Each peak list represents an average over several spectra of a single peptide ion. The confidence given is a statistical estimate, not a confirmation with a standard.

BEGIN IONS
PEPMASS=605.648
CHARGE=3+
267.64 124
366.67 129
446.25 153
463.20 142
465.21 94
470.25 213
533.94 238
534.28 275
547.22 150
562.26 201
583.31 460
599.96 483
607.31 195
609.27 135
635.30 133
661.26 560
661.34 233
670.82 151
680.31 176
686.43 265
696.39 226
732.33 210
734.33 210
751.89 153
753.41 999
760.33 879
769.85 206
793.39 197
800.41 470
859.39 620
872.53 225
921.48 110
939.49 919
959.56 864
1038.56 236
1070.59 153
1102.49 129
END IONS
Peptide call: QSPGGHNVVWGLHDALK, probability 99%
Modified residues: none | Order not fixed by the main ion series: Q1-S2, G4-V8, D14-K17
Identified fragments:
- y4, 446.25
- internal PGGHN, 463.20
- y8++, 470.25
- y15+++, 533.94
- y15+++ iso1, 534.28
- b6-NH3, 547.22
- internal PGGHNV, 562.26
- y5, 583.31
- prec-NH3+++, 599.96
- b7-NH3, 661.26
- y6, 696.39
- b14-NH3++, 734.33
- y14++, 751.89
- y7, 753.41
- b8-NH3, 760.33
- b15-NH3++, 769.85
- y15++, 800.41
- b9-NH3, 859.39
- y8-H2O, 921.48
- y8, 939.49
- y9, 1038.56
- b11-NH3, 1102.49

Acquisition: Material from Zea mays was analysed. The spectra were recorded with CID fragmentation.